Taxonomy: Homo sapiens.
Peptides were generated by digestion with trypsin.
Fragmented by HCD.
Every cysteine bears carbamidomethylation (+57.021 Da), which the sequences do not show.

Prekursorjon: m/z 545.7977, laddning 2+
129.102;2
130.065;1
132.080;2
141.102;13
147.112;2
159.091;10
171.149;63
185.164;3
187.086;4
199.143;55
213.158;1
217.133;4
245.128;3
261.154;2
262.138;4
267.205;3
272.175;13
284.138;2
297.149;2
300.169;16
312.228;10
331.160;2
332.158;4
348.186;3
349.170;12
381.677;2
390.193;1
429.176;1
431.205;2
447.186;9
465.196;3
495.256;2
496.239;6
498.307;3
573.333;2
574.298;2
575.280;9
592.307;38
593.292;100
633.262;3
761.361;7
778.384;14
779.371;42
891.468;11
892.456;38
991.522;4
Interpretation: VVIWPFSN(deam)K - very high
Modified residues: deamidation on N8
Molecular formula: C54H79N11O13
Matched intensity: 81%
Backbone bonds with an ion: 8 of 8
Taxon: Homo sapiens
Fragment matches: 129.10 (y1-H2O) | 147.11 (y1) | 159.09 (immonium W) | 171.15 (a2) | 185.16 (internal-VI-CO) | 199.14 (b2) | 213.16 (internal-VI) | 217.13 (internal-PF-CO) | 245.13 (internal-PF) | 262.14 (y2) | 272.18 (internal-IW-CO) | 284.14 (internal-WP) | 297.15 (y5(2+)) | 300.17 (internal-IW) | 312.23 (b3) | 331.16 (y3-H2O) | 332.16 (internal-PFS) | 349.17 (y3) | 381.68 (y6-NH3(2+)) | 390.19 (y6(2+)) | 431.21 (internal-WPF) | 447.19 (internal-PFSN(deam)) | 496.24 (y4) | 498.31 (b4) | 575.28 (y5-H2O) | 593.29 (y5) | 761.36 (y6-H2O) | 779.37 (y6) | 892.46 (y7) | 991.52 (y8)